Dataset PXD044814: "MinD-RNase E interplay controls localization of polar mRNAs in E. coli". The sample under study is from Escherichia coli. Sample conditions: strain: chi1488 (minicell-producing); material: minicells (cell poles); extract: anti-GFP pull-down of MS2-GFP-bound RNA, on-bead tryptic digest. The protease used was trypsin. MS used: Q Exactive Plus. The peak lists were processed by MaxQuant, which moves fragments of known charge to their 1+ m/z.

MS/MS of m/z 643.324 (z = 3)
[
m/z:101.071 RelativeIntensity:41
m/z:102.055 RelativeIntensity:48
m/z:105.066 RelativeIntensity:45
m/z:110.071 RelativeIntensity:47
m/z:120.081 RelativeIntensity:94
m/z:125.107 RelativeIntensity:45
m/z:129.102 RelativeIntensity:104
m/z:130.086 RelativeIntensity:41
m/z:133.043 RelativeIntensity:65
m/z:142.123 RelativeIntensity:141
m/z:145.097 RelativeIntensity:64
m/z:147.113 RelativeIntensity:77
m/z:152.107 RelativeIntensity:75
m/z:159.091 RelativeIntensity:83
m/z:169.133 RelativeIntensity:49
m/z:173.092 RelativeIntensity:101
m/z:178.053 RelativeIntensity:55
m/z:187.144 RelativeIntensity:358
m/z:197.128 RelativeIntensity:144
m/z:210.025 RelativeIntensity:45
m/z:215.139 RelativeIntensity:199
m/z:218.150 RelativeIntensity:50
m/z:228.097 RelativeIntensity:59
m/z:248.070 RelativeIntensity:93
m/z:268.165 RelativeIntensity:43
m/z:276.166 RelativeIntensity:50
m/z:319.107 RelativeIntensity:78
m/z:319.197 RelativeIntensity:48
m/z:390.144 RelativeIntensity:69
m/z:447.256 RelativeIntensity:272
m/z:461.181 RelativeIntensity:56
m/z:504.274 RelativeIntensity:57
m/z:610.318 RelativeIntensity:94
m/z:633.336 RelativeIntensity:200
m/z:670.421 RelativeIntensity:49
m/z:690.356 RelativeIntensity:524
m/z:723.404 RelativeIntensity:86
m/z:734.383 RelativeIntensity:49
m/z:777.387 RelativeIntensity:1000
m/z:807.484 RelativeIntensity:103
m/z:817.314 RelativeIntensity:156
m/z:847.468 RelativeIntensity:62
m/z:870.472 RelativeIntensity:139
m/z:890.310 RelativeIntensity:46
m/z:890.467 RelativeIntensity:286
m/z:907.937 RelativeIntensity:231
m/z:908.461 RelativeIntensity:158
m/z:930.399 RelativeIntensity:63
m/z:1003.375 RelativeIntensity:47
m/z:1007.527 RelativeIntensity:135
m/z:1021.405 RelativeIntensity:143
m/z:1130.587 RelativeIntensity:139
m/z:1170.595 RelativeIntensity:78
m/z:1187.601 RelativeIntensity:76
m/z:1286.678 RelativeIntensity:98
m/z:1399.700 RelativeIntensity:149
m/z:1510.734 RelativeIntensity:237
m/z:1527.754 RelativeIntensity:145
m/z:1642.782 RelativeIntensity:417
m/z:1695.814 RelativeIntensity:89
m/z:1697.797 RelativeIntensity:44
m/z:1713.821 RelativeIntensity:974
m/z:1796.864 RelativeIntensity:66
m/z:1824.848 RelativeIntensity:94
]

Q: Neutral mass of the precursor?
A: 1926.950 Da; that is (m/z − 1.00728) times 3.

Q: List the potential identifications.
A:
1) LTADQTQYHFLSGFTAK (prob. 0.99)

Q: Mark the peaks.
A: y1 (147.113) | y2 (218.150) | y3 (319.197) | y6 (610.318) | y7 (723.404) | y8 (870.472) | y9 (1007.527) | y9++ (504.274) | y10 (1170.595) | y12 (1399.700) | y13 (1527.754) | y14 (1642.782) | y15 (1713.821) | y16++ (907.937) | b2 (215.139) | y1-H2O (129.102) | y1-NH3 (130.086) | y13-NH3 (1510.734) | y15-H2O (1695.814) | y16-H2O (1796.864) | b2-H2O (197.128) | b3-H2O (268.165) | a2 (187.144) | internal-TA-CO (145.097) | internal-TA (173.092) | imm(Q) (101.071) | imm(H) (110.071) | imm(F) (120.081)

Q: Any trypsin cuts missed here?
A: No, none.

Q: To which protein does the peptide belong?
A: Phosphoenolpyruvate carboxykinase (ATP) (pckA, Q8X733), residues 374 to 390.

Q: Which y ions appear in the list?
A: y1, y2, y3, y6, y7, y8, y9, y10, y12, y13, y14, y15 and y16.